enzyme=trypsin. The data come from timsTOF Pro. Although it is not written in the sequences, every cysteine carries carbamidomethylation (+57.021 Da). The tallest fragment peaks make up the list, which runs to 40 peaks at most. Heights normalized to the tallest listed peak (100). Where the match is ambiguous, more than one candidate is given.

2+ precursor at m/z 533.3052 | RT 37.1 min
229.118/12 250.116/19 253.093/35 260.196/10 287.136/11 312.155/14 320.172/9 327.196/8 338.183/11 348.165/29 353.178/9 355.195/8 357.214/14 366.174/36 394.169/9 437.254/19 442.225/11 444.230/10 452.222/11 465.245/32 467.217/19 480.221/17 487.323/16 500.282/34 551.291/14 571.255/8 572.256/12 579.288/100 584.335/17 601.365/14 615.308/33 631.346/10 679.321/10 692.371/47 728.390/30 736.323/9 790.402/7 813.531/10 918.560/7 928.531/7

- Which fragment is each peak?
  260.196	y2 +LK
487.323	y4 +IN
601.365	y5 +N
253.093	b2 +HD
366.174	b3 +I
465.245	b4 +V
579.288	b5 +N
692.371	b6 +I
357.214	y3-NH3
584.335	y5-NH3
348.165	b3-H2O
338.183	a3
551.291	a5
229.118	int(DI)

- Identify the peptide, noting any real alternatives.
  HDIVNINLK [99%]

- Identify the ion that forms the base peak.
  The peak at m/z 579.288 belongs to b5, i.e. the first 5 residues (HDIVN), charge 1+.